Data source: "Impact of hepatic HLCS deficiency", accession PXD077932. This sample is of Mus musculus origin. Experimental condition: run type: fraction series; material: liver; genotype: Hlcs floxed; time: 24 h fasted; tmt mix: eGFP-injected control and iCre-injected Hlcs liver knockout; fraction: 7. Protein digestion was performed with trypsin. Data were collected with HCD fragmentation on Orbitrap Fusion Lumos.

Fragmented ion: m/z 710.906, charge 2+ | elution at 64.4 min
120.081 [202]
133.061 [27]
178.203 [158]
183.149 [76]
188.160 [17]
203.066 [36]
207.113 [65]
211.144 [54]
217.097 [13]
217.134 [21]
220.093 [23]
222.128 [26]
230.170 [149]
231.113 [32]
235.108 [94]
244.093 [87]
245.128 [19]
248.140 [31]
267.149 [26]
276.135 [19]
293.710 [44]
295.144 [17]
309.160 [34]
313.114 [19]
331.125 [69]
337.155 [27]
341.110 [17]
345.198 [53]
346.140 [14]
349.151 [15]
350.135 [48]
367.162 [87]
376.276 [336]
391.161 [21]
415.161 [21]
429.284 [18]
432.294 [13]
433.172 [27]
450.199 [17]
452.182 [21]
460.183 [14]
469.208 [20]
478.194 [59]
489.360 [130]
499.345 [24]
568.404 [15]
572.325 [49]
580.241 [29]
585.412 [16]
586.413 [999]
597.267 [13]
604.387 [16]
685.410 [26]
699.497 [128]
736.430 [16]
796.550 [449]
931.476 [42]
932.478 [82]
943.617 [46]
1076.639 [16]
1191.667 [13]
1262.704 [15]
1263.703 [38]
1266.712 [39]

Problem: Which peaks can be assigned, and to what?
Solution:
m/z 376.276: y1
m/z 489.360: y2
m/z 586.413: y3
m/z 699.497: y4
m/z 796.550: y5
m/z 943.617: y6
m/z 235.108: b2
m/z 350.135: b3
m/z 478.194: b4
m/z 568.404: y3-H2O
m/z 217.097: b2-H2O
m/z 460.183: b4-H2O
m/z 207.113: a2
m/z 450.199: a4
m/z 183.149: internal PL-CO
m/z 203.066: internal SD
m/z 211.144: internal PL
m/z 217.134: internal FP-CO
m/z 244.093: internal DQ
m/z 245.128: internal FP
m/z 248.140: internal QF-CO
m/z 276.135: internal QF
m/z 313.114: internal SDQ-H2O
m/z 331.125: internal SDQ
m/z 391.161: internal DQF
m/z 120.081: imm(F)
m/z 230.170: intact tag

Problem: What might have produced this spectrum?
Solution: FSDQFPLPLK[+229.1629]
How sure: 99%

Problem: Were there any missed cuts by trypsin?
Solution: Zero missed sites.

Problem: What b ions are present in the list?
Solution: b2, b3 and b4.